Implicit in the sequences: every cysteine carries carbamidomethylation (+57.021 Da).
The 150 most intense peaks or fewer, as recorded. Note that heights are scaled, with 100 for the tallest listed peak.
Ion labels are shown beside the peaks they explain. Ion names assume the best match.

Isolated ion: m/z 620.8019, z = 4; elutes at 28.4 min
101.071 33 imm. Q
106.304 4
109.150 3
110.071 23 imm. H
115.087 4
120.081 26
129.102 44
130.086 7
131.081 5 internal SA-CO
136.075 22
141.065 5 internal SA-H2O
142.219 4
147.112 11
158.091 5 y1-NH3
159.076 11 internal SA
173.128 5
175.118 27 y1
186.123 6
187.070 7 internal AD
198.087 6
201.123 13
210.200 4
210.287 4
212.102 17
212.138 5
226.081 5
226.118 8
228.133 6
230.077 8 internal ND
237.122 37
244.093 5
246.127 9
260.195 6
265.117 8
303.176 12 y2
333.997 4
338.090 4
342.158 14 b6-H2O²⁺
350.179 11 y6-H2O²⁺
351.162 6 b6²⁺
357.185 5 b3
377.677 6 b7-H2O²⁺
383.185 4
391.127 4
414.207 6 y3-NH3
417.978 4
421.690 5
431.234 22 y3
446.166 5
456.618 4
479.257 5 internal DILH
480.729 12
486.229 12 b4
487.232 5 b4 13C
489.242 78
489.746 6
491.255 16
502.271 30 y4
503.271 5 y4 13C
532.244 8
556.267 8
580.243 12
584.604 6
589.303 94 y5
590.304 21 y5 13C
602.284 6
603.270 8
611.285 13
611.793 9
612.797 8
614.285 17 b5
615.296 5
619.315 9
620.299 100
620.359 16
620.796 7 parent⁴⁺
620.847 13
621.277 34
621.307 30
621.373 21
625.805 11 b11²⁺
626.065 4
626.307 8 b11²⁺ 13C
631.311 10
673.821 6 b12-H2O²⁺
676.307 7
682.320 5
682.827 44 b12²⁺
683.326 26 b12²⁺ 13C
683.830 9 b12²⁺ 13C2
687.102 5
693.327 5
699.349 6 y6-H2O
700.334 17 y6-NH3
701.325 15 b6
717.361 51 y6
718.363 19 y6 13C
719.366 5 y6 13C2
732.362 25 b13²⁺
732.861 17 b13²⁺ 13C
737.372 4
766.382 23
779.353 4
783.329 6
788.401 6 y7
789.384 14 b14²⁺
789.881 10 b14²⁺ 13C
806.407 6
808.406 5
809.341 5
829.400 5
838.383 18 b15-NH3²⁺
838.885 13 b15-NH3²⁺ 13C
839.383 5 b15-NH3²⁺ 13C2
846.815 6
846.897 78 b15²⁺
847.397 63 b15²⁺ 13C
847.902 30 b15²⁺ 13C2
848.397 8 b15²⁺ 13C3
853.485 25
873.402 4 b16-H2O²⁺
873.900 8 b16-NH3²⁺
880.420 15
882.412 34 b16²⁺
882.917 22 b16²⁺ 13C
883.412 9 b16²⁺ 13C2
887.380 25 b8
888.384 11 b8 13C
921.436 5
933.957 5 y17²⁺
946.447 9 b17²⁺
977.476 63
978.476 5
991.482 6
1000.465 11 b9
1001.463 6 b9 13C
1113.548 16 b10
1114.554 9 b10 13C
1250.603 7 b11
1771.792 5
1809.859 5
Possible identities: {"RAEEQSADILHNVNDAQSAQQR": "99%"}
Modifications: none
Calculated monoisotopic mass: 2479.1800 Da
Precursor error: -0.6 ppm
Share of listed intensity explained: 53%
Bond coverage: 18 of 21
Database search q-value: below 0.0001
Protein match: Nesprin-1-like (LOC116308019, A0A6P8J3K3)
Measured neutral mass: 2479.178 Da

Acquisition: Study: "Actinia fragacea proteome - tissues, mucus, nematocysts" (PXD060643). The sample under study is from Actinia fragacea. Sample conditions: material: nematocysts; extract: SDT buffer protein extract, trypsin digest. The peptides come from proteins digested with trypsin. The mass spectrometer was Q Exactive HF.